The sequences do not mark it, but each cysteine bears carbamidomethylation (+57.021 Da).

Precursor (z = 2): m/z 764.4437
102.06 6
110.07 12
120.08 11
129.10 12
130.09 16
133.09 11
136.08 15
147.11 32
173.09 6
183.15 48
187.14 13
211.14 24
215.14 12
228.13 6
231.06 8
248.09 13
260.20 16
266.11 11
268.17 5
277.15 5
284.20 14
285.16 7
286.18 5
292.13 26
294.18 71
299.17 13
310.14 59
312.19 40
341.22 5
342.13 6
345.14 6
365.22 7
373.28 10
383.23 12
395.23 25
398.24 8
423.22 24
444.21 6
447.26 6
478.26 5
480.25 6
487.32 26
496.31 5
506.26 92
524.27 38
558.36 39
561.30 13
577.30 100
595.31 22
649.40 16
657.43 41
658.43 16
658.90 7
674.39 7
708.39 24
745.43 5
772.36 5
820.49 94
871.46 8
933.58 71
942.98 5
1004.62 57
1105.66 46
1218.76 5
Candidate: [Gln->pyro-Glu]-QTPLTALYVANLIK
Confidence in the match: 99%
Modifications: cyclisation to pyroglutamate on the N-terminus
Formula: C72H118N16O20
Error: +1.3 ppm
Bonds covered: 11 of 13
Neutral mass: 1526.873 Da
Order taken from the database: Q1-P3
Assigned peaks:
  147.11 y1 +K
  260.20 y2 +I
  373.28 y3 +L
  487.32 y4 +N
  558.36 y5 +A
  657.43 y6 +V
  820.49 y7 +Y
  933.58 y8 +L
  1004.62 y9 +A
  1105.66 y10 +T
  1218.76 y11 +L
  310.14 b3 +[Gln->pyro-Glu]-QTP
  423.22 b4 +L
  524.27 b5 +T
  595.31 b6 +A
  708.39 b7 +L
  871.46 b8 +Y
  129.10 y1-H2O
  130.09 y1-NH3
  649.40 y12-H2O++
  292.13 b3-H2O
  506.26 b5-H2O
  577.30 b6-H2O
  395.23 a4
  173.09 internal TA
  183.15 internal PL-CO
  187.14 internal LT-CO
  211.14 internal PL
  215.14 internal LT
  228.13 internal NL
  268.17 internal LTA-H2O
  277.15 internal LY
  285.16 internal VAN
  286.18 internal LTA
  294.18 internal TPL-H2O
  299.17 internal ANL
  312.19 internal TPL
  341.22 internal NLI
  383.23 internal PLTA
  398.24 internal VANL
  447.26 internal ALYV
  496.31 internal PLTAL
  136.08 Imm-Y

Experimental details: Material from Homo sapiens was analysed. Experimental condition: method: Q Exactive, LC-MS/MS. Fragmentation method: HCD.